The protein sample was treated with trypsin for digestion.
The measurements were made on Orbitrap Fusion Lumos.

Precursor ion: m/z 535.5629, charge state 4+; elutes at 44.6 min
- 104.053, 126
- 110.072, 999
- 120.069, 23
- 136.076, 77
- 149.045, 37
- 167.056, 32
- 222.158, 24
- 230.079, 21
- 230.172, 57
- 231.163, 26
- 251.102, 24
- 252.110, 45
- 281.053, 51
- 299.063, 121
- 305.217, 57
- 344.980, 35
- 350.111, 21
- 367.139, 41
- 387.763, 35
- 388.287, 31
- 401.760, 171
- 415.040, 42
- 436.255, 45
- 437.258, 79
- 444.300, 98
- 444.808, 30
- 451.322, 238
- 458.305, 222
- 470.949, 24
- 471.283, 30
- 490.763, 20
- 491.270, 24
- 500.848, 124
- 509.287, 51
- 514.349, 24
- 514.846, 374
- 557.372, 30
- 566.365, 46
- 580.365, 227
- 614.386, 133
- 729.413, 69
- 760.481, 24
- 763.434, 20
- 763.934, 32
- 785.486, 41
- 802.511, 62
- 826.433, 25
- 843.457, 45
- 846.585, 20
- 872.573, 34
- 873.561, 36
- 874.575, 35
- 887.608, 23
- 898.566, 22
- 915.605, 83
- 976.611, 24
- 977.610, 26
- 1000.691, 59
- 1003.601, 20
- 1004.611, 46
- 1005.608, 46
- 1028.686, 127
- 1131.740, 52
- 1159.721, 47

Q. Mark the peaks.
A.
- 110.072: Imm-H
- 514.846: b6++
- 451.322: y1
- 580.365: b7++
- 458.305: b5++
- 401.760: b4++
- 614.386: y2
- 1028.686: b6
- 104.053: Imm-M
- 915.605: b5
- 136.076: Imm-Y
- 729.413: y3
- 802.511: b4
- 1000.691: a6
- 305.217: intact tag
- 509.287: b10+++
- 1159.721: b7
- 843.457: y4
- 252.110: int(HN)
- 785.486: b4-NH3
- 367.139: int(HND)
- 763.934: b10++ isotope
- 471.283: b9+++ isotope
- 557.372: b2-NH3
- 231.163: b1++
- 826.433: y4-NH3
- 470.949: b9+++
- 887.608: a5
- 898.566: b5-NH3
- 230.079: int(ND)
- 763.434: b10++
- 490.763: y5++

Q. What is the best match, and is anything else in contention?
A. [+304.2071]-RLVELLMHNDYK[+304.2071]
Confidence: very high, 99%

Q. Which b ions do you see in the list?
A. b1, b4, b5, b6, b7, b9 and b10.

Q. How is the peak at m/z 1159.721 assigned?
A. You are looking at b7 at m/z 1159.721, which corresponds to the first 7 residues (RLVELLM), charge 1+.

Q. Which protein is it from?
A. Importin subunit alpha-5 (Kpna1, Q60960), residues 300 to 311 (shared; other genes: 1).